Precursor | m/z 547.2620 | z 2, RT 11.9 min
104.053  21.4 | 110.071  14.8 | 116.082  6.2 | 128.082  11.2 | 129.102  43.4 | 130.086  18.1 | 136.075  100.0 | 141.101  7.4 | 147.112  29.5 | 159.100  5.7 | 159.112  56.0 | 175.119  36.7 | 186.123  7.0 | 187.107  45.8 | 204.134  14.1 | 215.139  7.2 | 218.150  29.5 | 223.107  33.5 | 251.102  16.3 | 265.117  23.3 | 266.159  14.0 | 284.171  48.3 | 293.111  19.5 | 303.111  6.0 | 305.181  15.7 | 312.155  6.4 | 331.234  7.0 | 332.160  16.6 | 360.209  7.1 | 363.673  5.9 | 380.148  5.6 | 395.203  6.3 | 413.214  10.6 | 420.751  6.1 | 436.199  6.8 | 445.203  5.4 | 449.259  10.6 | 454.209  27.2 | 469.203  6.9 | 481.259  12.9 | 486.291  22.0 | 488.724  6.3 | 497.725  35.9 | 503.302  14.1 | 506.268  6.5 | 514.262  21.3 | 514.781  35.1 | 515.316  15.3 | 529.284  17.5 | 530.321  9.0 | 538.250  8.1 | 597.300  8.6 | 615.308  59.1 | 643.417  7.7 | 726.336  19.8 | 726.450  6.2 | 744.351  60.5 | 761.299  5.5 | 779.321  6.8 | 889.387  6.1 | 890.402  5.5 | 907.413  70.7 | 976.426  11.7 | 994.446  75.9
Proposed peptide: VSYETTEHK (firm, 99%)
PTMs: none
Chemical formula: C47H72N12O18
Precursor mass error: +0.6 ppm
Explained intensity: 70%
Bond coverage: 8 of 8
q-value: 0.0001
Neutral mass: 1092.509 Da
Interpreted peaks: Imm-H 110.071, y1-18 129.102, y1-17 130.086, Imm-Y 136.075, y1 147.112, a2 159.112, b2 187.107, internal-SY-28 223.107, internal-SY 251.102, internal-YE-28 265.117, y2-18 266.159, y2 284.171, internal-YE 293.111, b3-18 332.160, y6-18(2+) 363.673, y3-18 395.203, y3 413.214, y7-18(2+) 445.203, y7(2+) 454.209, internal-TTEH 469.203, y8-18(2+) 488.724, y8(2+) 497.725, y4 514.262, precursor-18(2+) 538.250, y5-18 597.300, y5 615.308, y6-18 726.336, y6 744.351, y7 907.413, y8-18 976.426, y8 994.446

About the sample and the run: The sample material stems from Marchantia polymorpha. The proteins underwent trypsin digestion. These are HCD spectra acquired on Q Exactive Plus.